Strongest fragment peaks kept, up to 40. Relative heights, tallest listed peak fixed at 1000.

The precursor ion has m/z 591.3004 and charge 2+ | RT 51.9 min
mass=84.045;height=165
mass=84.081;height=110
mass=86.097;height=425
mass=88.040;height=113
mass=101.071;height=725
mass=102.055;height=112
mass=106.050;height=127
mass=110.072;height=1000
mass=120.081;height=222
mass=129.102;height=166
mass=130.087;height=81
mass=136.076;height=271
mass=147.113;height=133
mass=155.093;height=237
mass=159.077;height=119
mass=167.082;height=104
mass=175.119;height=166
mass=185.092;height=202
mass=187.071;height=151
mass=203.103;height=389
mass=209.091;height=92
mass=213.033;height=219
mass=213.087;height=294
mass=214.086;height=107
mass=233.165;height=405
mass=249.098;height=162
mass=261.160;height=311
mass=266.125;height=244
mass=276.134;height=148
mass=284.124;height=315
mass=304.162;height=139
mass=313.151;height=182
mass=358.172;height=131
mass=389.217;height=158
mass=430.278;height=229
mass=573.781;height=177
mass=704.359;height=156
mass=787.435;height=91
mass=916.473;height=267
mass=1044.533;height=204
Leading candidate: HQEELDALRA
Probability: 85%
Modified residues: none
Theoretical neutral mass: 1180.5836 Da
Cleavages seen: 4 of 9
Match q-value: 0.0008
Protein's organism: Caenorhabditis elegans
Specificity: one end was not made by the enzyme
Residues the ladder does not order: E4-D6, A7-A10
Peak annotations:
430.278,y4
787.435,y7
916.473,y8
1044.533,y9
266.125,b2
249.098,b2-NH3
84.045,immonium E-H2O
86.097,immonium L/I
88.040,immonium D
101.071,immonium Q
102.055,immonium E
110.072,immonium H

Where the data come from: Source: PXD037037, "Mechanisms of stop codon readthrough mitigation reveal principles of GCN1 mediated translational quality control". Organisms in this study: Caenorhabditis elegans and Homo sapiens. The protein sample was treated with trypsin for digestion. For these measurements the instrument was Q Exactive HF and fragmentation was done by HCD.